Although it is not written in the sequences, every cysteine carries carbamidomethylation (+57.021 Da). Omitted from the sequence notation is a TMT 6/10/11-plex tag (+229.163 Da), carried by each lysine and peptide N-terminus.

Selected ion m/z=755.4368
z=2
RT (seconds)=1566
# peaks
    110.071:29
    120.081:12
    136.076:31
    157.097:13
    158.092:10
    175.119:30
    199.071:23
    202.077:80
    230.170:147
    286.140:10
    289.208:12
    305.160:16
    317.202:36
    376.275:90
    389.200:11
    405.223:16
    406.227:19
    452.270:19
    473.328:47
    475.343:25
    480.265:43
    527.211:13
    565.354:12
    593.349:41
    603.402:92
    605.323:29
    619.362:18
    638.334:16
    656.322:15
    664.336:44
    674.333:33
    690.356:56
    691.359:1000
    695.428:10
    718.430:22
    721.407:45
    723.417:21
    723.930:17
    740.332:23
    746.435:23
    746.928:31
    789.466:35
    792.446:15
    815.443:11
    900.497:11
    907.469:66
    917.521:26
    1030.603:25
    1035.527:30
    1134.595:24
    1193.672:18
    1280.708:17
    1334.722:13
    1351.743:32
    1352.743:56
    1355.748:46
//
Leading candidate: SYLQADGAVK, 99%
PTMs: only the fixed ones | Elemental formula: C62[13C]8H114N14[15N]2O20 | Calculated monoisotopic mass: 1508.8604 Da | Bond coverage: 8 of 9
Fragment annotation: imm Y (136.08) | whole tag (230.17) | a1 (289.21) | b1 (317.20) | y1 (376.28) | a2 (452.27) | y2 (475.34) | b2 (480.27) | a3 (565.35) | b3 (593.35) | y4 (603.40) | y5 (718.43) | b4 (721.41) | precursor-H2O^2 (746.44) | precursor-NH3^2 (746.93) | y6 (789.47) | b5 (792.45) | y7-NH3 (900.50) | b6 (907.47) | y7 (917.52) | y8 (1030.60) | b8 (1035.53) | b9 (1134.60) | y9 (1193.67)

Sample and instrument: The sample analysed here came from Chryseobacterium sp. P567. Sample conditions: strain: WX1; material: cells; time: 24 h; medium: doxycycline degradation medium. Proteins were digested with trypsin. The instrument in this experiment was Orbitrap Exploris 480; ions were fragmented by HCD.